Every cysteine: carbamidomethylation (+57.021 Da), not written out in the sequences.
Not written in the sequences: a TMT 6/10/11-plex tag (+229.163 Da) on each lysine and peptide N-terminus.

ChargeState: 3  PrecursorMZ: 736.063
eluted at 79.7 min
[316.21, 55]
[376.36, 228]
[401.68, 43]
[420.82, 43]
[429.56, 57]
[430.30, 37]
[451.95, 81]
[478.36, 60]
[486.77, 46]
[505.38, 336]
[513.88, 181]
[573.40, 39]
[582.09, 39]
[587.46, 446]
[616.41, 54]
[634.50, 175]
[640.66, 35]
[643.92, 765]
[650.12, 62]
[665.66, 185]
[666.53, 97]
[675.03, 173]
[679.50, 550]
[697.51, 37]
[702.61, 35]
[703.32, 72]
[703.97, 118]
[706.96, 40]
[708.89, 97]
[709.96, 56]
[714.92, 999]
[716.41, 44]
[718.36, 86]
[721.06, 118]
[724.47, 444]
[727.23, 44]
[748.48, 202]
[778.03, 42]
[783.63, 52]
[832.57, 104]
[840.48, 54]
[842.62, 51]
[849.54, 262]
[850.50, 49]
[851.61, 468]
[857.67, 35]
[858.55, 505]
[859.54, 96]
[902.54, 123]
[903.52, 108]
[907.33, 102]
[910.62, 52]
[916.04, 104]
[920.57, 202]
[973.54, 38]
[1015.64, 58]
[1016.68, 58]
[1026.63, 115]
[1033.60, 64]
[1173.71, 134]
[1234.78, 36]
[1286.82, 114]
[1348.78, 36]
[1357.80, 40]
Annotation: {"y1": 376.36, "y2": 505.38, "b8^2": 513.88, "b9^2": 587.46, "y3-H2O": 616.41, "y3": 634.50, "b10^2": 643.92, "y10^2": 675.03, "b11^2": 679.50, "b12-H2O^2": 721.06, "y4": 748.48, "b13-H2O^2": 778.03, "y5-NH3": 832.57, "b6-H2O": 840.48, "b14-H2O^2": 842.62, "y5": 849.54, "y5 isotope": 850.50, "b14^2": 851.61, "b6": 858.55, "b6 isotope": 859.54, "y6-H2O": 902.54, "b15^2": 916.04, "y6": 920.57, "y7-H2O": 1015.64, "y7-NH3": 1016.68, "b8": 1026.63, "y7": 1033.60, "b9": 1173.71, "y9-NH3": 1234.78, "b10": 1286.82, "y10": 1348.78, "b11": 1357.80}
Best hit: SPTQSQPAFLATNEEK (firm)
Modified residues: only the fixed ones
Formula: C91[13C]8H158N22[15N]2O32
Bonds covered: 9 of 15
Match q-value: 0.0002
Organism: Homo sapiens

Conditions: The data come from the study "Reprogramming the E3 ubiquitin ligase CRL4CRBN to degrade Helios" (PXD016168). Organism of origin: Homo sapiens. Digestion: trypsin. Recorded with CID fragmentation (instrument: Orbitrap Fusion Lumos). Low-resolution MS/MS; allow 0.5 m/z on fragment masses.